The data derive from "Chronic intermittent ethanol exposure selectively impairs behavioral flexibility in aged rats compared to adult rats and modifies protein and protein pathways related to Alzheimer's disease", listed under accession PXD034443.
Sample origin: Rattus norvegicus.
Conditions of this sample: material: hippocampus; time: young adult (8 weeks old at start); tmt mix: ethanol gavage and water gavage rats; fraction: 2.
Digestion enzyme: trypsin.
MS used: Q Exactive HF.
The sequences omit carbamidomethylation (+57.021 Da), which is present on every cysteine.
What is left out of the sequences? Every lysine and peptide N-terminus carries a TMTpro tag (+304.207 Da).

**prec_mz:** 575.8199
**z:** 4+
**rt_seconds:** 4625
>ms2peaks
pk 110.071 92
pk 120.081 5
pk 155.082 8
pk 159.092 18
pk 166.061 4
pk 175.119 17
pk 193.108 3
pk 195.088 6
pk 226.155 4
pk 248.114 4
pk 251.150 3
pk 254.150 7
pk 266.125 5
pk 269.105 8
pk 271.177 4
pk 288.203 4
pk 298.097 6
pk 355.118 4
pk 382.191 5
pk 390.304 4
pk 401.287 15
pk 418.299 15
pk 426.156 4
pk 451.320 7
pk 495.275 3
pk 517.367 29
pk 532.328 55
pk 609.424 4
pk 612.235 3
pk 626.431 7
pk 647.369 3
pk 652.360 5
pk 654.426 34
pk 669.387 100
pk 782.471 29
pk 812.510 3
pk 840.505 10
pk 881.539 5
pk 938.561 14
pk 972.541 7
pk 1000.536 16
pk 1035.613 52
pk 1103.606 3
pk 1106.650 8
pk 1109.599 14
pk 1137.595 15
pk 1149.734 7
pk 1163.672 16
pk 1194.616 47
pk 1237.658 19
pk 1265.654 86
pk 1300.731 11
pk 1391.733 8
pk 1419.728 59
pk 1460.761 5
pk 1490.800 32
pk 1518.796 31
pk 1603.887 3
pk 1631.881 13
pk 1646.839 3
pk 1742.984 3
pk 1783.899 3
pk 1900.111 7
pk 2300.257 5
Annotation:
175.119  y1 +R
288.203  y2 +L
401.287  y3 +L
532.328  y4 +M
669.387  y5 +H
782.471  y6 +I
881.539  y7 +V
938.561  y8 +G
1035.613  y9 +P
1106.650  y10 +A
1163.672  y11 +G
1300.731  y12 +H
1460.761  y13 +C
1646.839  y14 +W
1783.899  y15 +H
418.299  b1 +L
517.367  b2 +V
654.426  b3 +H
840.505  b4 +W
1000.536  b5 +C
1137.595  b6 +H
1194.616  b7 +G
1265.654  b8 +A
1419.728  b10 +PG
1518.796  b11 +V
1631.881  b12 +I
271.177  y2-NH3
652.360  y5-NH3
390.304  a1
626.431  a3
812.510  a4
972.541  a5
1109.599  a6
1237.658  a8
1391.733  a10
1490.800  a11
1603.887  a12
2300.257  p
155.082  int(PG)
195.088  int(HG)
251.150  int(IH)
254.150  int(PGV)
266.125  int(HGA)
269.105  int(HM)
298.097  int(CH)
355.118  int(CHG)
382.191  int(IHM)
426.156  int(CHGA)
495.275  int(IHML)
110.071  imm H
159.092  imm W
ID: LVHWCHGAPGVIHMLLR
Match confidence: 99%
Explained intensity: 94%
Bonds covered: 16 of 16
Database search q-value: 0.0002